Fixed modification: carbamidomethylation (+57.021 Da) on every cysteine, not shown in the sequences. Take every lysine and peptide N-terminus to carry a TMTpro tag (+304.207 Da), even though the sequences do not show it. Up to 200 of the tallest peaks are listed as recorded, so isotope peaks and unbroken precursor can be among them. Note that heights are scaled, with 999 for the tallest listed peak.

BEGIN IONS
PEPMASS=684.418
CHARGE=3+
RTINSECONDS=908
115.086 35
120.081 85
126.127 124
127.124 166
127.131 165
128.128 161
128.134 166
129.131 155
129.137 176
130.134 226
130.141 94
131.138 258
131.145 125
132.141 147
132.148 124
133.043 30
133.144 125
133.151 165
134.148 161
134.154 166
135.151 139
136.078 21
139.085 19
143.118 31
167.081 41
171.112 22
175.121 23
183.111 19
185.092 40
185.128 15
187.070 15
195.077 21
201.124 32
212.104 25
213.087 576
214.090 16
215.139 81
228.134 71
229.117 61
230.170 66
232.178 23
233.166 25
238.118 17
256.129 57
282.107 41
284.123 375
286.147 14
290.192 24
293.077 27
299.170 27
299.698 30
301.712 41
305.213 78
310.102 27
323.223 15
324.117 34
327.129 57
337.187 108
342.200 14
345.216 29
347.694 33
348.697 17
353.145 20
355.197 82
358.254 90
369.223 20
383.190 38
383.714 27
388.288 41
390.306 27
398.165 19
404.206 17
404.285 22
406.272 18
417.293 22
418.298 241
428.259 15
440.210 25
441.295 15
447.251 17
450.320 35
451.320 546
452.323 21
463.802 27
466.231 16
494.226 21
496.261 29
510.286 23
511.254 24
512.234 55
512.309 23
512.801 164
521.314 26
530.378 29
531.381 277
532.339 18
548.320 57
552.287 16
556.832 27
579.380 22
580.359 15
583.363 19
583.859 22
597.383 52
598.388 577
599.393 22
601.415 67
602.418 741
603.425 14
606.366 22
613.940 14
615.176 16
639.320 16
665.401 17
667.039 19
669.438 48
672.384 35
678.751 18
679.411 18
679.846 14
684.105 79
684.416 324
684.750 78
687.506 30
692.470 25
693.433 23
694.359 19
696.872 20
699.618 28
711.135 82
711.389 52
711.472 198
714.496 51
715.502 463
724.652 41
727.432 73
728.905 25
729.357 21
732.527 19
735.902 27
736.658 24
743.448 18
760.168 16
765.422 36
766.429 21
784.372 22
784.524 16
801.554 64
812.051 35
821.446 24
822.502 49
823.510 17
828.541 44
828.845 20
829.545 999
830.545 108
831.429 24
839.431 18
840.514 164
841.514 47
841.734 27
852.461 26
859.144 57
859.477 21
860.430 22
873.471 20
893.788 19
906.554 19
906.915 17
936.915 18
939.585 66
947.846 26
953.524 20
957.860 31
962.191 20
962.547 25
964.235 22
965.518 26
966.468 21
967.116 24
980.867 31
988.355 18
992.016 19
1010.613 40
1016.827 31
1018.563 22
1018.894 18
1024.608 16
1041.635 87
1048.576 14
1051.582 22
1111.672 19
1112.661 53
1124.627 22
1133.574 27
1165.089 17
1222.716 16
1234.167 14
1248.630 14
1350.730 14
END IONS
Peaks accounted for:
ion	m/z
y(1) +K	451.32
y(2) +F	598.39
y(2)^2	299.70
y(3) +L	711.47
y(4) +E	840.51
y(5) +V	939.59
y(6) +A	1010.61
b(1) +L	418.30
b(2) +L	531.38
b(3) +A	602.42
b(4) +L	715.50
b(5) +N	829.55
b(8) +PDA	1112.66
y(4)-H2O	822.50
a(1)	390.31
a(4)	687.51
a(5)	801.55
precursor^3	684.42
int AV-CO	143.12
int AV	171.11
int PD-CO	185.09
int LA	185.13
int DA	187.07
int VE-CO	201.12
int NP	212.10
int PD	213.09
int LN	228.13
int VE	229.12
int PDA	284.12
int ALN	299.17
int NPD	327.13
int VEL	342.20
int PDAV	383.19
int NPDA	398.17
int LNPD	440.21
int PDAVE	512.23
F immonium	120.08
intact tag	305.21
tag reporter	126.13
tag reporter	127.12
tag reporter	127.13
tag reporter	128.13
tag reporter	128.13
tag reporter	129.13
tag reporter	129.14
tag reporter	130.13
tag reporter	130.14
tag reporter	131.14
tag reporter	131.15
tag reporter	132.14
tag reporter	132.15
tag reporter	133.14
tag reporter	133.15
tag reporter	134.15
tag reporter	134.15
tag reporter	135.15
int PD M+1	214.09
y(1) M+1	452.32
y(2) M+1	599.39
b(3) M+1	603.43
precursor^3 M+1	684.75
y(4)-H2O M+1	823.51
b(5) M+1	830.55
y(4) M+1	841.51
Interpretation: LLALNPDAVELFK (0.99)
Modifications: only the fixed ones; Elemental formula: C84[13C]14H161N17[15N]4O25; Monoisotopic mass: 2050.2324 Da; Explained intensity: 71%; Cleavages seen: 11 of 12; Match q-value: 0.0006; From protein: Ubiquitin-associated domain-containing protein 1 (UBAC1, Q9BSL1); Location: 166-178; Taxon: Homo sapiens; Precursor neutral mass: 2050.232 Da

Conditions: The biological material was derived from Homo sapiens. Digestion was done with trypsin. The fragmentation method was HCD, and the measurements were made on Orbitrap Astral.